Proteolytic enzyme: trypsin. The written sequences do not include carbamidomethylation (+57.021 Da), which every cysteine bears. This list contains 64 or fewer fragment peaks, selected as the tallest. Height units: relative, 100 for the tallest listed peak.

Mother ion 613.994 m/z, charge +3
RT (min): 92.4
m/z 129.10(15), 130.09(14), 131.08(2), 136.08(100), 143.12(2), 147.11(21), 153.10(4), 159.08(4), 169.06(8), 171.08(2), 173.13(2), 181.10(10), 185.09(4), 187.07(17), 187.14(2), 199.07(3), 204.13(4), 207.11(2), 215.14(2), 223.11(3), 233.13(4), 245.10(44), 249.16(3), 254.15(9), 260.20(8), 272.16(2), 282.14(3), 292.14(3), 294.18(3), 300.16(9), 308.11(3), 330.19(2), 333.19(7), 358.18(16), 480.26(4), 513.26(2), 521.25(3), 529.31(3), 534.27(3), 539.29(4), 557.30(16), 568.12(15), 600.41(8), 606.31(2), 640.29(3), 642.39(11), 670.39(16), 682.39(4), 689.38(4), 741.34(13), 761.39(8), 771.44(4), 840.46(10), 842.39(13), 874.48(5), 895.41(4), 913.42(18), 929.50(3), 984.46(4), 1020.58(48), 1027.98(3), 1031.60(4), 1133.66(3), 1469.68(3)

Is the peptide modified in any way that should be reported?
Yes. Present: oxidation on M6.

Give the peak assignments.
147.11 -> y1, 260.20 -> y2, 600.41 -> y6, 1020.58 -> y10, 1133.66 -> y11, 689.38 -> y13++, 187.07 -> b2, 300.16 -> b3, 129.10 -> y1-H2O, 130.09 -> y1-NH3, 169.06 -> b2-H2O, 282.14 -> b3-H2O, 159.08 -> a2, 272.16 -> a3, 245.10 -> internal-PM(+15.99), 292.14 -> internal-PGH, 358.18 -> internal-PM(+15.99)I, 534.27 -> internal-PGHEI, 136.08 -> imm. Y

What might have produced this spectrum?
EGIYPM(+15.99)IPGHEIAGVIK [99%]
Looks chimeric with: ERGITITSAATTCFWK (3+), giving 333.19 -> y2, 480.26 -> y3, 557.30 -> b5, 640.29 -> y4, 670.39 -> b6, 741.34 -> y5, 771.44 -> b7, 842.39 -> y6, 913.42 -> y7, 984.46 -> y8